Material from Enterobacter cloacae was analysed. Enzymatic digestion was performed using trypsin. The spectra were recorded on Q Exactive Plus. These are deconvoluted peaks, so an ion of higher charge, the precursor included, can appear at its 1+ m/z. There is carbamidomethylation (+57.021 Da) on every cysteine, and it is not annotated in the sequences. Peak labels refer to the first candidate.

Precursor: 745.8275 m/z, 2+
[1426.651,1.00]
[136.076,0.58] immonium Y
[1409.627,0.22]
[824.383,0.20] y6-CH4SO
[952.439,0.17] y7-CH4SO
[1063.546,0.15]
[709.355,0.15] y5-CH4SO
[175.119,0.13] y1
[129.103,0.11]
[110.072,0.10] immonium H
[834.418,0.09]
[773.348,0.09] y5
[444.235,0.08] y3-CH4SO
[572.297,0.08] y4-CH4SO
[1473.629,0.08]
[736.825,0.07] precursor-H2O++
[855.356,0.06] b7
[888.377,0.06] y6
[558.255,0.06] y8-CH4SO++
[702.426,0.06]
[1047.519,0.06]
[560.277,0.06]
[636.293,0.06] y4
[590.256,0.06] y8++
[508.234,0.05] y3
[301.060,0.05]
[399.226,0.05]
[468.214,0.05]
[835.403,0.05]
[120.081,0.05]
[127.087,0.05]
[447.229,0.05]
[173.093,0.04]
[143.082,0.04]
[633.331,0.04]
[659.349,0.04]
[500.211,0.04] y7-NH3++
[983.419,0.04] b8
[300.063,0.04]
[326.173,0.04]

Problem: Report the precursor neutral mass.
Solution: A neutral mass of 1489.640 Da follows from (m/z − 1.00728) × 2.

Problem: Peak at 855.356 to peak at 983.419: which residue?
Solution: The gap comes to 128.063. The residue that fits is glutamine (Q), residue mass 128.059.

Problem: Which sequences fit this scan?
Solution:
* [Gln->pyro-Glu]-QSLYQDHQWM[Oxidation]R (prob. 98%)

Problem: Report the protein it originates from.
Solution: nitrate reductase (quinone) (narG, A0A0M7FS74), residues 1043 to 1053; it is shared, with other genes numbering 8.

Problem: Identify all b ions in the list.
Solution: b7 and b8.

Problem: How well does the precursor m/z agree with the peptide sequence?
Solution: Calc. m/z 745.8277, error -0.3 ppm.